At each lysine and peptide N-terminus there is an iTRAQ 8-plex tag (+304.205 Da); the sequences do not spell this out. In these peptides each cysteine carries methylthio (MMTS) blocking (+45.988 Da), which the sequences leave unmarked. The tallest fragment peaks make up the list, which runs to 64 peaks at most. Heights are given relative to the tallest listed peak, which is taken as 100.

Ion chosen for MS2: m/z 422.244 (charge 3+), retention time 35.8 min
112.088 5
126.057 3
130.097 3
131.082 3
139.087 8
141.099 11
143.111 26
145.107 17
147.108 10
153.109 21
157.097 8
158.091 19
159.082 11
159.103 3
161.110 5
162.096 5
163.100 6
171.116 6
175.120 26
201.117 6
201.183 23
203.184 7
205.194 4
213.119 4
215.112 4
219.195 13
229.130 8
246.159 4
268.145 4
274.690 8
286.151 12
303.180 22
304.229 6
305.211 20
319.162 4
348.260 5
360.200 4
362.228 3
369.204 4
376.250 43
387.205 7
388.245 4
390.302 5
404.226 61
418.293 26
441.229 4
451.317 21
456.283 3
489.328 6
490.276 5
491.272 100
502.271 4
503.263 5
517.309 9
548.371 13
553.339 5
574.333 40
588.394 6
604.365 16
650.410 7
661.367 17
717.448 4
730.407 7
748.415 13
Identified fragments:
  175.120 y1 +R
  246.159 y2 +A
  303.180 y3 +G
  404.226 y4 +T
  517.309 y5 +I
  574.333 y6 +G
  661.367 y7 +S
  376.250 b1 +A
  491.272 b2 +D
  604.365 b3 +L
  748.415 b5 +SG
  158.091 y1-NH3
  229.130 y2-NH3
  286.151 y3-NH3
  387.205 y4-NH3
  730.407 b5-H2O
  348.260 a1
  112.088 Imm-R-NH3
Rank 1: ADLSGITGAR
Match probability: 99%
Modifications: only the fixed ones; Formula: C46[13C]7H93N16[15N]O18; Matched intensity: 52%; Taxon: Homo sapiens; Neutral mass: 1263.710 Da

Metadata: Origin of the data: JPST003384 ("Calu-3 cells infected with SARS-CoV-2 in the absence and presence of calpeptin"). Species of origin: Homo sapiens. The study examines how the proteome of the human lung adenocarcinoma cell line Calu-3 changes on SARS-CoV-2 infection. Infection was done with and without calpeptin, a cysteine protease inhibitor that acts on the viral protease Mpro and on host cathepsin L and calpain. Each sample was fractionated, apparently by cation exchange, and the fractions were analysed by LC-MS/MS. Sample conditions: strain: Calu-3; material: cells. The proteins were cleaved with trypsin. Data were collected on TripleTOF 5600.